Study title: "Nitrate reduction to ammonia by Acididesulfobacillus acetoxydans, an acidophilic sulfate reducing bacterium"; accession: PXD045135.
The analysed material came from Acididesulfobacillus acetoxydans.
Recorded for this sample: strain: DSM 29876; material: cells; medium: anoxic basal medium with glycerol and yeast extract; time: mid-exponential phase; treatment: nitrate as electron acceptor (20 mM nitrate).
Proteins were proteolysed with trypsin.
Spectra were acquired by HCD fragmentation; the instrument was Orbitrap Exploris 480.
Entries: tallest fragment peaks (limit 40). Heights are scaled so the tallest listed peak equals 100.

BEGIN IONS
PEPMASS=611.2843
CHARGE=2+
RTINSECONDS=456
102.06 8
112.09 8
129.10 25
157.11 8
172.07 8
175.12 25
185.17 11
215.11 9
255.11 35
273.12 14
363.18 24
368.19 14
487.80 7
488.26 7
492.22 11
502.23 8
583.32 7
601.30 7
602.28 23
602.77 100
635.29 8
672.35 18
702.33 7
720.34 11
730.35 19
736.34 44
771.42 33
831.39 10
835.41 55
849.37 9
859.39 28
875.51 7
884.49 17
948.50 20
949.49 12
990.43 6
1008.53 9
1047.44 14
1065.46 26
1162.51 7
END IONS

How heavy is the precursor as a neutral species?
Taking the proton mass 1.00728 off the m/z and then multiplying by 2 gives 1220.554 Da.

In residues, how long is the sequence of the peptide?
Residues: 10.

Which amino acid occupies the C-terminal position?
Arginine (R).

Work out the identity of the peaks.
175.12 -> y1 +R, 363.18 -> y3 +MG, 492.22 -> y4 +E, 720.34 -> y6 +VE, 849.37 -> y7 +E, 1065.46 -> y9 +SE, 502.23 -> b4, 601.30 -> b5 +V, 730.35 -> b6 +E, 859.39 -> b7 +E, 990.43 -> b8 +M, 1047.44 -> b9 +G, 157.11 -> y1-H2O, 215.11 -> y2-NH3, 702.33 -> y6-H2O, 831.39 -> a7, 602.28 -> p-H2O²⁺, 602.77 -> p-NH3²⁺, 102.06 -> immonium E, 112.09 -> immonium R-NH3

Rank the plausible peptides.
RSEEVEEMGR
Confidence in the match: 99%
Next best: nothing close

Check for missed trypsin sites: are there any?
1 in total, after R1.

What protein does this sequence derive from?
Glycerol-3-phosphate dehydrogenase [NAD(P)+] (gpsA, A0A8S0XC51), residues 33 to 42.

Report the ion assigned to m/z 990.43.
For m/z 990.43, the assignment is b8: the first 8 residues (RSEEVEEM), charge 1+.